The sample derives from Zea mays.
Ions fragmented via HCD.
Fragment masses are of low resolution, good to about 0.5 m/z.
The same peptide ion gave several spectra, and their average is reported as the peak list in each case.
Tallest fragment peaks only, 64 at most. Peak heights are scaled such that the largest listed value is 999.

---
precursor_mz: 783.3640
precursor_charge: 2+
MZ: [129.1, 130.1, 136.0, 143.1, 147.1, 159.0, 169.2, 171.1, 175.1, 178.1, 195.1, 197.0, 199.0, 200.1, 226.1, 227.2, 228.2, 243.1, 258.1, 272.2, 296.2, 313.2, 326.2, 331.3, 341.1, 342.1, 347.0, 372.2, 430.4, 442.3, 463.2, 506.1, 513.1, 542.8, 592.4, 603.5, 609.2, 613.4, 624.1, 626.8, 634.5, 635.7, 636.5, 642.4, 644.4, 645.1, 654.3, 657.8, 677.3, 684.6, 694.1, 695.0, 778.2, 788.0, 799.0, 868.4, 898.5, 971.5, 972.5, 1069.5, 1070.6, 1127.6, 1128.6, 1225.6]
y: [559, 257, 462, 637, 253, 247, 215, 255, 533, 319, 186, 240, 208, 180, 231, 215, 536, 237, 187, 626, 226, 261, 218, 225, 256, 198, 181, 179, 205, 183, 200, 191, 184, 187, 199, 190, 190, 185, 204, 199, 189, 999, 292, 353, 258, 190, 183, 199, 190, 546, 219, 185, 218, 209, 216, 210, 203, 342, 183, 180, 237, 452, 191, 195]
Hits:
- GIGIGVDVDET(ph)ASPR (85%)
- GIGIGVDVDETAS(ph)PR (15%)
Modified residues: phosphorylation on T11
Theoretical neutral mass: 1564.7134 Da
Backbone bonds with an ion: 6 of 14
Organism: Zea mays
Ion assignments (best match):
a(2)	143.1
b(2)	171.1
y(1)	175.1
b(3)	228.2
y(2)	272.2
a(4)	313.2
b(4)	341.1
y(11)^2+	613.4
y(6)-H3PO4	642.4
y(9)-H3PO4	971.5
y(9)-H3PO4 M+1	972.5
y(9)	1069.5
y(11)-H3PO4	1127.6
y(11)-H3PO4 M+1	1128.6
y(11)	1225.6